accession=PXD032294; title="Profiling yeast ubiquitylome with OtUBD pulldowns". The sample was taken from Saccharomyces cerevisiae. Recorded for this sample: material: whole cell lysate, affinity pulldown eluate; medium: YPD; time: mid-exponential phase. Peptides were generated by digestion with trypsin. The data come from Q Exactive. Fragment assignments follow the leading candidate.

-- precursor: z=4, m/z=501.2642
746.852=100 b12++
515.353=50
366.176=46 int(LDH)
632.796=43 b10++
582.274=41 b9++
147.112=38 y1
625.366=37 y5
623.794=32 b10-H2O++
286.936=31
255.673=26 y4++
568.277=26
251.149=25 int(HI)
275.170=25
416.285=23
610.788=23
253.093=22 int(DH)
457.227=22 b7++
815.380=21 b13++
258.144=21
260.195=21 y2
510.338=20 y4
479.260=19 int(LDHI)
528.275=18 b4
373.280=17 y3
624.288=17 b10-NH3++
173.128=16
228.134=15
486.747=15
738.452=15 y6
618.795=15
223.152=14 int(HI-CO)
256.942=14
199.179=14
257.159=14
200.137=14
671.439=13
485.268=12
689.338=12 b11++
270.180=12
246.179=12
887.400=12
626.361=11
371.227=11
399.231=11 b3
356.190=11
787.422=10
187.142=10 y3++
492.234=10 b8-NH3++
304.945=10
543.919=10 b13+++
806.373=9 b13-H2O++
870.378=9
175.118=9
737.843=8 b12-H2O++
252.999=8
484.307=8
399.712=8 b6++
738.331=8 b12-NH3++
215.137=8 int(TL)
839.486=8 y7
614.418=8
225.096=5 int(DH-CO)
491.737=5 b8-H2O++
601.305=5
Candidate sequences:
  RLEENRDSYTLDHIIK (0.99)
Mods: none; Theoretical neutral mass: 2001.0280 Da; Intensity explained: 60%; From protein: Pescadillo homolog (NOP7, P53261); Protein positions: 104-119; Taxon: Saccharomyces cerevisiae; Residues whose order the peaks leave open: R1-E3, N5-R6, S8-Y9